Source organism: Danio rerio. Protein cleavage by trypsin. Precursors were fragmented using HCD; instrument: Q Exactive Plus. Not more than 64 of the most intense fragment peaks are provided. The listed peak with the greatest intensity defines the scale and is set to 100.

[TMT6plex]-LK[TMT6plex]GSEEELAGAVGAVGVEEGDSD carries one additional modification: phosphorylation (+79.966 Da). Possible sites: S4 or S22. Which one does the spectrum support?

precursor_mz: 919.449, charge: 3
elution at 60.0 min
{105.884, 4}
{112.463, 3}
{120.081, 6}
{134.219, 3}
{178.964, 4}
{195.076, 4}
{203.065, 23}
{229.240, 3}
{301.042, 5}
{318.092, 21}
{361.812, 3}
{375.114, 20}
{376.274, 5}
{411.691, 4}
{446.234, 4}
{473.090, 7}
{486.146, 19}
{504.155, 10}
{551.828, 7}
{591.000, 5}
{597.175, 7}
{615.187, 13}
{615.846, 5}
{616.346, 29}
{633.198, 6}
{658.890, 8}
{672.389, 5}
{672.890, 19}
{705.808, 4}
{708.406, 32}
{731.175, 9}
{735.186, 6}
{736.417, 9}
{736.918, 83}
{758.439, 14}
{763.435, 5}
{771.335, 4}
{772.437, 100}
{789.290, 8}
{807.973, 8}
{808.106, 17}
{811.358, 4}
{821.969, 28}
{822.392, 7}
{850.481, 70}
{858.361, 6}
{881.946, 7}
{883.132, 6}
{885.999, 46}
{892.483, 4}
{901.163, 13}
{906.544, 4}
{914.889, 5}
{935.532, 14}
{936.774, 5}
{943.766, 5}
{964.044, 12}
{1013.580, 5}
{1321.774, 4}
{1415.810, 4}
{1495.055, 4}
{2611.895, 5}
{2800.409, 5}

site: S22 | peptide: [TMT6plex]-LK[TMT6plex]GSEEELAGAVGAVGVEEGDS[Phospho]D. Checked against b10++ at 736.918, b11++ at 772.437 and b13++ at 850.481: S22 fits, no fit for S4.

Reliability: 0.99
Peak annotations: 203.065 = y2-H3PO4 | 301.042 = y2 | 318.092 = y3-H3PO4 | 375.114 = y4-H3PO4 | 473.090 = y4 | 504.155 = y5-H3PO4 | 551.828 = b6++ | 616.346 = b7++ | 633.198 = y6-H3PO4 | 672.890 = b8++ | 708.406 = b9++ | 731.175 = y6 | 736.918 = b10++ | 763.435 = b11-H2O++ | 772.437 = b11++ | 789.290 = y8-H3PO4 | 821.969 = b12++ | 850.481 = b13++ | 885.999 = b14++ | 935.532 = b15++ | 964.044 = b16++ | 1013.580 = b17++ | 1415.810 = b9